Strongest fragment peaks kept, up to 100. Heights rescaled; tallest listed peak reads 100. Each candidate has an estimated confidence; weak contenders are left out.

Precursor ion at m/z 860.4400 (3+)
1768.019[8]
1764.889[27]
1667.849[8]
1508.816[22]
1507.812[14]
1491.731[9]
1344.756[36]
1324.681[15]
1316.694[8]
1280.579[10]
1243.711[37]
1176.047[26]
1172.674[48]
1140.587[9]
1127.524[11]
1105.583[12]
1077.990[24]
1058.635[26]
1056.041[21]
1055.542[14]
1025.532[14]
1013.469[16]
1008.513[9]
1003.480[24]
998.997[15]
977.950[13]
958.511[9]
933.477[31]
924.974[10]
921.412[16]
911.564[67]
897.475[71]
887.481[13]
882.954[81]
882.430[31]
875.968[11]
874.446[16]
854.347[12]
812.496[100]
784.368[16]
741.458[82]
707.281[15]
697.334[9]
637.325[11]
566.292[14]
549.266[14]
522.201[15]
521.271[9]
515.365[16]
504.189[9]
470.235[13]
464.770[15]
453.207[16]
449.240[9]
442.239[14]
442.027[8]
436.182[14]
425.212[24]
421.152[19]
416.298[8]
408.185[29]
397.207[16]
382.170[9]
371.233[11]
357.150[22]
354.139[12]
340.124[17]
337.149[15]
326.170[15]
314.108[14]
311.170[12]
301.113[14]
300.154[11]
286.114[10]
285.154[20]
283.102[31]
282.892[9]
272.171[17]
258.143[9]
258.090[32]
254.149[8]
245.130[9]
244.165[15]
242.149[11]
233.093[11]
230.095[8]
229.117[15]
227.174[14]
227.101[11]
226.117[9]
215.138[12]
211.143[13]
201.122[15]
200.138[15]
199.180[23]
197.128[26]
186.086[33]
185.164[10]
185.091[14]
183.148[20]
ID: ANNGLLMTPC[Carbamidomethyl]YTANFVAPEVLKR (prob. 99%)
Explained intensity: 59%
Bonds covered: 18 of 22
Protein: Ribosomal protein S6 kinase (RPS6KA1, A0A671VA79)
Protein's organism: Sparus aurata
Observed mass: 2578.298 Da
Labelled peaks: 812.496 [y7] | 741.458 [y6] | 882.954 [y15 2+] | 911.564 [y8] | 1172.674 [y10] | 1243.711 [y11] | 1344.756 [y12] | 186.086 [b2] | 258.090 [int. PC[Carbamidomethyl]] | 283.102 [b3-NH3] | 933.477 [y16 2+] | 1764.889 [y15] | 1058.635 [y9] | 199.180 [int. LL-CO] | 1508.816 [y13 isotope] | 357.150 [b4] | 1056.041 [y18 2+ isotope] | 285.154 [int. NGL] | 421.152 [int. PC[Carbamidomethyl]Y] | 340.124 [b4-NH3] | 453.207 [b5-NH3] | 397.207 [int. VAPE] | 874.446 [y15-NH3 2+] | 515.365 [y4] | 200.138 [y3-NH3 2+] | 998.997 [y17 2+] | 522.201 [int. TPC[Carbamidomethyl]Y] | 229.117 [int. EV] | 326.170 [int. PEV] | 707.281 [int. PC[Carbamidomethyl]YTAN] | 201.122 [int. EV-CO] | 442.239 [a5] | 566.292 [b6-NH3] | 1055.542 [y18 2+] | 1507.812 [y13] | 227.174 [int. LL] | 470.235 [b5] | 233.093 [int. MT] | 371.233 [y6 2+] | 227.101 [int. PE] | 286.114 [int. NNG] | 924.974 [y16-NH3 2+] | 697.334 [b7-NH3] | 1140.587 [y20 2+] | 245.130 [int. LM] | 1667.849 [y14] | 230.095 [int. PC[Carbamidomethyl]-CO] | 416.298 [y3]

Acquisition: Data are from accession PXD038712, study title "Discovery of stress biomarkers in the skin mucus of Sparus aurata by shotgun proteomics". organism=Sparus aurata. Conditions of this sample: material: skin mucus; treatment: hypoxia. Digestion of the proteins employed trypsin. The experiment used Q Exactive as its mass spectrometer.